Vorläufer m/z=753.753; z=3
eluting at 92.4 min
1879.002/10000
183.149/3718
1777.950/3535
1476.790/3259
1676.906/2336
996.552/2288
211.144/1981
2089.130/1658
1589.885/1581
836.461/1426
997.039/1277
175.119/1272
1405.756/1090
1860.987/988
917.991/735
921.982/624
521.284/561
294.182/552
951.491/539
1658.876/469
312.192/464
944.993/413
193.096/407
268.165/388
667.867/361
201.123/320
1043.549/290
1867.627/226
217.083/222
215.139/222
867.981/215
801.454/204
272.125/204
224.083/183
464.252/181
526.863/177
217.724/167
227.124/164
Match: GIPLTTSIAALNRDTTIQAFR [99%]
Mods: none
Molecular formula: C99H167N29O31
Theoretical neutral mass: 2258.2383 Da
Explained intensity: 88%
Cleavages seen: 13 of 20
From protein: succinate dehydrogenase (BG04_1714, A0A0B6AAH0)
Residues: 229-249
Species: Priestia megaterium
Precursor neutral mass: 2258.237 Da
Order not fixed by the main ion series: G1-I2, L11-R13, T15-I17, Q18-F20
Assigned peaks:
1879.002/10000 y17
183.149/3718 int. IP-CO
1777.950/3535 y16
1476.790/3259 y13
1676.906/2336 y15
996.552/2288 y18++
211.144/1981 int. IP
2089.130/1658 y19
1589.885/1581 y14
836.461/1426 y7
997.039/1277 ?
175.119/1272 y1
1405.756/1090 y12
1860.987/988 y17-H2O
917.991/735 ?
921.982/624 ?
521.284/561 y4
294.182/552 int. PLT-H2O
951.491/539 y8
1658.876/469 y15-H2O
312.192/464 int. PLT
944.993/413 ?
193.096/407 ?
268.165/388 b3
667.867/361 y11++
201.123/320 int. SI
1043.549/290 ?
1867.627/226 ?
217.083/222 int. DT
215.139/222 int. LT
867.981/215 ?
801.454/204 ?
272.125/204 ?
224.083/183 ?
464.252/181 ?
526.863/177 ?
217.724/167 ?
227.124/164 ?

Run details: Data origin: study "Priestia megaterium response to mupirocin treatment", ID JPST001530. Species sampled: Priestia megaterium NBRC 15308 = ATCC 14581. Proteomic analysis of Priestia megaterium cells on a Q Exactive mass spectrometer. Recorded for this sample: strain: NBRC 15308 (ATCC 14581). The peptides result from digestion with trypsin. MS used: Q Exactive.